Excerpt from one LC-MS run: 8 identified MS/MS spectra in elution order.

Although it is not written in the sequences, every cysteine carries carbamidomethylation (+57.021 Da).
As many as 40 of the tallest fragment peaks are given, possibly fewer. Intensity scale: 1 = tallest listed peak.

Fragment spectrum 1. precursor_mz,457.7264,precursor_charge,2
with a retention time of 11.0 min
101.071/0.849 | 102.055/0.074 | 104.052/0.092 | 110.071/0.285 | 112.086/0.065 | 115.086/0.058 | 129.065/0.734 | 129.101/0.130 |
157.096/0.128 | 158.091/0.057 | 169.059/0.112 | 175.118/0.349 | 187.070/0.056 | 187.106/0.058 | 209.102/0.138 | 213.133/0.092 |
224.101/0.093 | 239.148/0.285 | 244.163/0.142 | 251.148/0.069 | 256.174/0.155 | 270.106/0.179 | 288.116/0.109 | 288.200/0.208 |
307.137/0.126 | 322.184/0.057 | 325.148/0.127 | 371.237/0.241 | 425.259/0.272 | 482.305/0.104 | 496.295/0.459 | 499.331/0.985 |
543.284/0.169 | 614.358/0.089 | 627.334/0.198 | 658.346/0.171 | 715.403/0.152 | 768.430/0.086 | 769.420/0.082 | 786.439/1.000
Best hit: EGTMAHLR [almost certain]
Marked peaks:
101.071/0.849 [none] | 102.055/0.074 [a1] | 104.052/0.092 [M immonium] | 110.071/0.285 [H immonium] | 112.086/0.065 [R-17 immonium] | 115.086/0.058 [none] | 129.065/0.734 [none] | 129.101/0.130 [none] |
157.096/0.128 [none] | 158.091/0.057 [y1-17] | 169.059/0.112 [b2-18] | 175.118/0.349 [y1] | 187.070/0.056 [b2] | 187.106/0.058 [none] | 209.102/0.138 [none] | 213.133/0.092 [none] |
224.101/0.093 [none] | 239.148/0.285 [none] | 244.163/0.142 [none] | 251.148/0.069 [none] | 256.174/0.155 [none] | 270.106/0.179 [b3-18] | 288.116/0.109 [b3] | 288.200/0.208 [y2] |
307.137/0.126 [none] | 322.184/0.057 [AHL internal] | 325.148/0.127 [none] | 371.237/0.241 [none] | 425.259/0.272 [y3] | 482.305/0.104 [none] | 496.295/0.459 [y4] | 499.331/0.985 [none] |
543.284/0.169 [none] | 614.358/0.089 [none] | 627.334/0.198 [y5] | 658.346/0.171 [none] | 715.403/0.152 [none] | 768.430/0.086 [none] | 769.420/0.082 [none] | 786.439/1.000 [none]

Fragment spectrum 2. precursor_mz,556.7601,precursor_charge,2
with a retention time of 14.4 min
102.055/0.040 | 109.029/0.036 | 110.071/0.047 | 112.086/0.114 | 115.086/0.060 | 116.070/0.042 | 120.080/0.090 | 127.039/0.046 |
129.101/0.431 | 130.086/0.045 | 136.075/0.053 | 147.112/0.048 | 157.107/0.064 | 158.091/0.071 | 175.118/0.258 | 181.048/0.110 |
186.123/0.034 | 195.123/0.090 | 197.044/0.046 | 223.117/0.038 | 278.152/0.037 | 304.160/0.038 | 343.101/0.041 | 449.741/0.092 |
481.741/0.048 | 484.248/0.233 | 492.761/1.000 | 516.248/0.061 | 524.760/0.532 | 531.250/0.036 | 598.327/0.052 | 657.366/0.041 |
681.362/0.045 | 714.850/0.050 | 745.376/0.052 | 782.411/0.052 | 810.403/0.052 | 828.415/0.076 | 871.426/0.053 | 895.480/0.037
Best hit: RM(+15.99)LTSGM(+15.99)ER [highly likely]
Marked peaks:
102.055/0.040 [E immonium] | 109.029/0.036 [none] | 110.071/0.047 [none] | 112.086/0.114 [R-17 immonium] | 115.086/0.060 [none] | 116.070/0.042 [none] | 120.080/0.090 [none] | 127.039/0.046 [none] |
129.101/0.431 [none] | 130.086/0.045 [none] | 136.075/0.053 [none] | 147.112/0.048 [none] | 157.107/0.064 [y1-18] | 158.091/0.071 [y1-17] | 175.118/0.258 [y1] | 181.048/0.110 [none] |
186.123/0.034 [none] | 195.123/0.090 [none] | 197.044/0.046 [none] | 223.117/0.038 [none] | 278.152/0.037 [none] | 304.160/0.038 [y2] | 343.101/0.041 [none] | 449.741/0.092 [none] |
481.741/0.048 [none] | 484.248/0.233 [none] | 492.761/1.000 [none] | 516.248/0.061 [none] | 524.760/0.532 [p-64^2+] | 531.250/0.036 [y5-64] | 598.327/0.052 [b6-64] | 657.366/0.041 [none] |
681.362/0.045 [none] | 714.850/0.050 [none] | 745.376/0.052 [none] | 782.411/0.052 [none] | 810.403/0.052 [none] | 828.415/0.076 [none] | 871.426/0.053 [none] | 895.480/0.037 [none]

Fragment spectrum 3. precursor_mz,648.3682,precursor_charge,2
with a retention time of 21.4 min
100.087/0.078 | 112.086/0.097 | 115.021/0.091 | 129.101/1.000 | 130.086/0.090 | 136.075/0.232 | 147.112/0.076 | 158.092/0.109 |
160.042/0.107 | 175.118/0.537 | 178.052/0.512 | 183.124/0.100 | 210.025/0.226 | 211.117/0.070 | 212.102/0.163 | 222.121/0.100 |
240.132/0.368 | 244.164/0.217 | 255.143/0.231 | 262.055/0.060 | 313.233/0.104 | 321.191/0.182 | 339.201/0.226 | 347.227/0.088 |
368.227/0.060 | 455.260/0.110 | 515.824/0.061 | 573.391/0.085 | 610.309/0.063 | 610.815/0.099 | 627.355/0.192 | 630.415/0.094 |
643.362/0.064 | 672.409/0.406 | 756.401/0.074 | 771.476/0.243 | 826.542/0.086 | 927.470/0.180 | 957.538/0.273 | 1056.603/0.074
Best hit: (-17.03)-QKVGEVAANIRK [highly likely]
Marked peaks:
100.087/0.078 [none] | 112.086/0.097 [R-17 immonium] | 115.021/0.091 [none] | 129.101/1.000 [y1-18] | 130.086/0.090 [y1-17] | 136.075/0.232 [none] | 147.112/0.076 [y1] | 158.092/0.109 [none] |
160.042/0.107 [none] | 175.118/0.537 [none] | 178.052/0.512 [none] | 183.124/0.100 [none] | 210.025/0.226 [none] | 211.117/0.070 [none] | 212.102/0.163 [none] | 222.121/0.100 [b2-18] |
240.132/0.368 [b2] | 244.164/0.217 [none] | 255.143/0.231 [none] | 262.055/0.060 [none] | 313.233/0.104 [none] | 321.191/0.182 [b3-18] | 339.201/0.226 [b3] | 347.227/0.088 [none] |
368.227/0.060 [none] | 455.260/0.110 [none] | 515.824/0.061 [none] | 573.391/0.085 [none] | 610.309/0.063 [none] | 610.815/0.099 [none] | 627.355/0.192 [none] | 630.415/0.094 [none] |
643.362/0.064 [none] | 672.409/0.406 [y6] | 756.401/0.074 [none] | 771.476/0.243 [y7] | 826.542/0.086 [none] | 927.470/0.180 [none] | 957.538/0.273 [y9] | 1056.603/0.074 [y10]

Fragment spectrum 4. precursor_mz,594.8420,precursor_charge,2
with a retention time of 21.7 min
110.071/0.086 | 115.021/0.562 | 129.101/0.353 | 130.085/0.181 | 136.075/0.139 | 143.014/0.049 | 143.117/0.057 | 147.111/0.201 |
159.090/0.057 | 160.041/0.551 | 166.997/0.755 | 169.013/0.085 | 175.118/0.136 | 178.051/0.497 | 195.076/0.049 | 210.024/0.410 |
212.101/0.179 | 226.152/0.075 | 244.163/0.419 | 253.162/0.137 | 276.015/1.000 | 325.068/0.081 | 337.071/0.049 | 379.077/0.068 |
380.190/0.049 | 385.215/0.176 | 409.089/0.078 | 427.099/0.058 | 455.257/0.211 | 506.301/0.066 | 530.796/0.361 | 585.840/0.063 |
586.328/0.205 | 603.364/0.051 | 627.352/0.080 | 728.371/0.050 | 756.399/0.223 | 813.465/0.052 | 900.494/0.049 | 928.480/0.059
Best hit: IRDFRGLSPK [highly likely]
Marked peaks:
110.071/0.086 [none] | 115.021/0.562 [none] | 129.101/0.353 [y1-18] | 130.085/0.181 [y1-17] | 136.075/0.139 [none] | 143.014/0.049 [none] | 143.117/0.057 [none] | 147.111/0.201 [y1] |
159.090/0.057 [none] | 160.041/0.551 [none] | 166.997/0.755 [none] | 169.013/0.085 [none] | 175.118/0.136 [none] | 178.051/0.497 [none] | 195.076/0.049 [none] | 210.024/0.410 [none] |
212.101/0.179 [none] | 226.152/0.075 [none] | 244.163/0.419 [y2] | 253.162/0.137 [b2-17] | 276.015/1.000 [none] | 325.068/0.081 [none] | 337.071/0.049 [none] | 379.077/0.068 [none] |
380.190/0.049 [none] | 385.215/0.176 [b3] | 409.089/0.078 [none] | 427.099/0.058 [none] | 455.257/0.211 [none] | 506.301/0.066 [none] | 530.796/0.361 [none] | 585.840/0.063 [p-18^2+] |
586.328/0.205 [p-17^2+] | 603.364/0.051 [none] | 627.352/0.080 [none] | 728.371/0.050 [b6-17] | 756.399/0.223 [none] | 813.465/0.052 [none] | 900.494/0.049 [none] | 928.480/0.059 [none]

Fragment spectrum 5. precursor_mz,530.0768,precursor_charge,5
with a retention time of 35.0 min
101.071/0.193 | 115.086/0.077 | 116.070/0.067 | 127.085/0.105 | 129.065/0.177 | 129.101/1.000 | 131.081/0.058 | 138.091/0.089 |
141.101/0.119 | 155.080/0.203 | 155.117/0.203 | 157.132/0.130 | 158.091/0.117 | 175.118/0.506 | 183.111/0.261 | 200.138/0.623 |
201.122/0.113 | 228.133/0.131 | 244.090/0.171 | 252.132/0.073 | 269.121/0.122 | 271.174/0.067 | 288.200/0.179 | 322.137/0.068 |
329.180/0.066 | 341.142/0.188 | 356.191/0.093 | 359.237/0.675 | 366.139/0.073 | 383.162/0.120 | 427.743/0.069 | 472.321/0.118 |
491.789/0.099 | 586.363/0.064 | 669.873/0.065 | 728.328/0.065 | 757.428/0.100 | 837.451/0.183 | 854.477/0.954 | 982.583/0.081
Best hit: NLQQGDRVENGPGADIKPGNNLALR [highly likely]
Marked peaks:
101.071/0.193 [Q immonium] | 115.086/0.077 [none] | 116.070/0.067 [none] | 127.085/0.105 [GP-28 internal] | 129.065/0.177 [GA internal] | 129.101/1.000 [none] | 131.081/0.058 [none] | 138.091/0.089 [none] |
141.101/0.119 [none] | 155.080/0.203 [GP internal] | 155.117/0.203 [none] | 157.132/0.130 [none] | 158.091/0.117 [y1-17] | 175.118/0.506 [y1] | 183.111/0.261 [none] | 200.138/0.623 [a2] |
201.122/0.113 [none] | 228.133/0.131 [b2] | 244.090/0.171 [EN internal] | 252.132/0.073 [none] | 269.121/0.122 [NGP internal] | 271.174/0.067 [y2-17] | 288.200/0.179 [y2] | 322.137/0.068 [none] |
329.180/0.066 [none] | 341.142/0.188 [PGAD internal] | 356.191/0.093 [b3] | 359.237/0.675 [y3] | 366.139/0.073 [none] | 383.162/0.120 [PGNN internal] | 427.743/0.069 [y8^2+] | 472.321/0.118 [y4] |
491.789/0.099 [y9^2+] | 586.363/0.064 [y5] | 669.873/0.065 [y13^2+] | 728.328/0.065 [none] | 757.428/0.100 [y7] | 837.451/0.183 [y8-17] | 854.477/0.954 [y8] | 982.583/0.081 [none]

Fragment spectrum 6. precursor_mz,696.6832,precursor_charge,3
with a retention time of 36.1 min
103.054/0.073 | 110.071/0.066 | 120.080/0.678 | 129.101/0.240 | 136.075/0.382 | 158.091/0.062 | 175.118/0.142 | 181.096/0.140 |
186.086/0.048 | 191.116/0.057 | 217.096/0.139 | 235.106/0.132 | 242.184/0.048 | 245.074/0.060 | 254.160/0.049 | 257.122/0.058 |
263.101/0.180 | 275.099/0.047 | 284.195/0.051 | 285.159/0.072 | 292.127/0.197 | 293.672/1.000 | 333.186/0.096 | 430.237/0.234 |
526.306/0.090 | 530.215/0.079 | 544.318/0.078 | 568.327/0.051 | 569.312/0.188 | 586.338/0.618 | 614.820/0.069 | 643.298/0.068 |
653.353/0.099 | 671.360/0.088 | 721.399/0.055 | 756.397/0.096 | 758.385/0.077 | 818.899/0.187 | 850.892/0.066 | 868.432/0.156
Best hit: FDENAAVILKNDGDPRGTR [highly likely]
Marked peaks:
103.054/0.073 [none] | 110.071/0.066 [none] | 120.080/0.678 [F immonium] | 129.101/0.240 [none] | 136.075/0.382 [none] | 158.091/0.062 [y1-17] | 175.118/0.142 [y1] | 181.096/0.140 [none] |
186.086/0.048 [NA internal] | 191.116/0.057 [none] | 217.096/0.139 [none] | 235.106/0.132 [a2] | 242.184/0.048 [LK internal] | 245.074/0.060 [DE internal] | 254.160/0.049 [PR internal] | 257.122/0.058 [NAA internal] |
263.101/0.180 [b2] | 275.099/0.047 [none] | 284.195/0.051 [AVI internal] | 285.159/0.072 [y5-17^2+] | 292.127/0.197 [none] | 293.672/1.000 [y5^2+] | 333.186/0.096 [y3] | 430.237/0.234 [none] |
526.306/0.090 [none] | 530.215/0.079 [none] | 544.318/0.078 [none] | 568.327/0.051 [y5-18] | 569.312/0.188 [y5-17] | 586.338/0.618 [y5] | 614.820/0.069 [y11^2+] | 643.298/0.068 [none] |
653.353/0.099 [none] | 671.360/0.088 [y12^2+] | 721.399/0.055 [none] | 756.397/0.096 [none] | 758.385/0.077 [y7] | 818.899/0.187 [none] | 850.892/0.066 [none] | 868.432/0.156 [none]

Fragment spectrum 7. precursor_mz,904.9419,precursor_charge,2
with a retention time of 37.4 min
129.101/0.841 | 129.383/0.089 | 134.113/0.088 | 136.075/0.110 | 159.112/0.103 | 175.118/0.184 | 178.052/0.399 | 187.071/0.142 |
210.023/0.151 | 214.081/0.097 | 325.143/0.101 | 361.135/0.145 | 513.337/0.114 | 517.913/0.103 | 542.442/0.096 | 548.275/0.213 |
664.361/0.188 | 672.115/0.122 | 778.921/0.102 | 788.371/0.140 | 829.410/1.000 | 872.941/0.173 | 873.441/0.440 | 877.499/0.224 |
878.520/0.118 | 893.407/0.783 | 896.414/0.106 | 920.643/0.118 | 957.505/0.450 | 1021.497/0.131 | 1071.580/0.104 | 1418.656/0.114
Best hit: SSGESVQLKPM(+15.99)TPFER [highly likely]
Marked peaks:
129.101/0.841 [none] | 129.383/0.089 [none] | 134.113/0.088 [none] | 136.075/0.110 [none] | 159.112/0.103 [none] | 175.118/0.184 [y1] | 178.052/0.399 [none] | 187.071/0.142 [none] |
210.023/0.151 [none] | 214.081/0.097 [b3-18] | 325.143/0.101 [none] | 361.135/0.145 [b4] | 513.337/0.114 [none] | 517.913/0.103 [none] | 542.442/0.096 [none] | 548.275/0.213 [y4] |
664.361/0.188 [none] | 672.115/0.122 [none] | 778.921/0.102 [none] | 788.371/0.140 [b8] | 829.410/1.000 [y7-64] | 872.941/0.173 [p-64^2+] | 873.441/0.440 [none] | 877.499/0.224 [none] |
878.520/0.118 [none] | 893.407/0.783 [y7] | 896.414/0.106 [p-17^2+] | 920.643/0.118 [none] | 957.505/0.450 [y8-64] | 1021.497/0.131 [y8] | 1071.580/0.104 [none] | 1418.656/0.114 [none]

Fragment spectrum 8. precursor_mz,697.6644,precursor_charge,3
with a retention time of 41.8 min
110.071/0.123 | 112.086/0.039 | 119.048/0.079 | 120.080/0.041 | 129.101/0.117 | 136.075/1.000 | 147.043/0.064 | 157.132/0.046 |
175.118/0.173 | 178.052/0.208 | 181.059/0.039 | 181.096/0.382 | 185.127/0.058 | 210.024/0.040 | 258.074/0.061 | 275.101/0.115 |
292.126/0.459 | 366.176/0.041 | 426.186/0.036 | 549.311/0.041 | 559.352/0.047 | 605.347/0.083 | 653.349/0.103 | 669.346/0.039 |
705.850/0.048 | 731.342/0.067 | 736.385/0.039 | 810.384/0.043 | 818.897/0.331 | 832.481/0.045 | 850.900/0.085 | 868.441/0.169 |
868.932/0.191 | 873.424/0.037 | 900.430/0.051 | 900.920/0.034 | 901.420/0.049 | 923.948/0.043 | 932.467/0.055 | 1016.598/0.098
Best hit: YQVPERFEGGQM(+15.99)PLHMR [highly likely]; alternatively YQVPERFEGGQMPLHM(+15.99)R [less likely]
Marked peaks under the best match:
110.071/0.123 [H immonium] | 112.086/0.039 [R-17 immonium] | 119.048/0.079 [none] | 120.080/0.041 [F immonium] | 129.101/0.117 [none] | 136.075/1.000 [Y immonium] | 147.043/0.064 [none] | 157.132/0.046 [none] |
175.118/0.173 [y1] | 178.052/0.208 [none] | 181.059/0.039 [none] | 181.096/0.382 [none] | 185.127/0.058 [none] | 210.024/0.040 [none] | 258.074/0.061 [none] | 275.101/0.115 [b2-17] |
292.126/0.459 [b2] | 366.176/0.041 [none] | 426.186/0.036 [y3-17] | 549.311/0.041 [none] | 559.352/0.047 [none] | 605.347/0.083 [none] | 653.349/0.103 [y5] | 669.346/0.039 [none] |
705.850/0.048 [none] | 731.342/0.067 [none] | 736.385/0.039 [y6-64] | 810.384/0.043 [none] | 818.897/0.331 [y14-64^2+] | 832.481/0.045 [none] | 850.900/0.085 [y14^2+] | 868.441/0.169 [none] |
868.932/0.191 [none] | 873.424/0.037 [none] | 900.430/0.051 [y15^2+] | 900.920/0.034 [none] | 901.420/0.049 [none] | 923.948/0.043 [none] | 932.467/0.055 [none] | 1016.598/0.098 [none]

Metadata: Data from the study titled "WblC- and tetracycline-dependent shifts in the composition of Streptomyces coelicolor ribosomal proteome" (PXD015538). This one is from Streptomyces coelicolor A3(2). The study tests whether the antibiotic-responsive transcription factor WblC (WhiB7) changes the protein composition of ribosomes during tetracycline stress in Streptomyces coelicolor. 70S ribosome fractions from untreated wild type, tetracycline-treated wild type and tetracycline-treated ΔwblC cells were compared by label-free quantitative proteomics. Sample conditions: strain: A3(2); material: 70S ribosome fraction; genotype: wild type; treatment: untreated. Protease for the digest: trypsin. Setup: Q Exactive, HCD.